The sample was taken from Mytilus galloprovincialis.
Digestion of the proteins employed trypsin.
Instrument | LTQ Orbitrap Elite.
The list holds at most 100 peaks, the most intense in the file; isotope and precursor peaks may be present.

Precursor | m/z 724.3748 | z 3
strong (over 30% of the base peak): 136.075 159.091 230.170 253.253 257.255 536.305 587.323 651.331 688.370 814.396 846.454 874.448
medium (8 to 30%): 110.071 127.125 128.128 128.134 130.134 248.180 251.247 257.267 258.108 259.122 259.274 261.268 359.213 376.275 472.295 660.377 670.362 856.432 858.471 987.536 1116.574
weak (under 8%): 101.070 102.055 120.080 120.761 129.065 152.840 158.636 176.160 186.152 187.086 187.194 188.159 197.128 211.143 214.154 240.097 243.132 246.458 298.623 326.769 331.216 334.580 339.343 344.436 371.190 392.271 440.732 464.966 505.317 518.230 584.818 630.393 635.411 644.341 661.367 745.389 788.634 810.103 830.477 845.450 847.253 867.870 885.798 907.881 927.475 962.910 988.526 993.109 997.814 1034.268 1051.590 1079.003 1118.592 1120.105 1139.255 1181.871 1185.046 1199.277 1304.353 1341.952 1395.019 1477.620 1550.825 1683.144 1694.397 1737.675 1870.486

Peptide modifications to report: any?
Yes. Modification entry: a TMT 6/10/11-plex tag on the N-terminus, carbamidomethylation on C12 and a TMT 6/10/11-plex tag on K13.

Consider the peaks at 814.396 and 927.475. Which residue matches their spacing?
The gap equals 113.079 and corresponds to leucine or isoleucine (L/I), which has a residue mass of 113.084.

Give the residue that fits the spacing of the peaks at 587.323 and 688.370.
A difference of 101.047 is observed; it matches threonine (T), residue mass 101.048.

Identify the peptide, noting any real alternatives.
1. (tmt)-ELDTWIEQLYDC(cam)K(tmt)	almost certain

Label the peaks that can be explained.
imm Q 101.070, imm E 102.055, reporter 127.125, reporter 128.128, reporter 128.134, reporter 130.134, imm Y 136.075, imm W 159.091, cleaved tag 230.170, EQ-H2O internal 240.097, IE internal 243.132, EQ internal 258.108, a1 331.216, b1 359.213, IEQ internal 371.190, y1 376.275, b2 472.295, y2 536.305, b3 587.323, y3 651.331, a4 660.377, b4-H2O 670.362, b4 688.370, y4 814.396, a5 846.454, b5-H2O 856.432, b5 874.448, y5 927.475, b6 987.536, b7 1116.574

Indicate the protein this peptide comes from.
Serine/threonine-protein phosphatase (MGAL_10B063881, A0A8B6HGT0), residues 12 to 24.

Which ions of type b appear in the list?
b1, b2, b3, b4, b5, b6 and b7.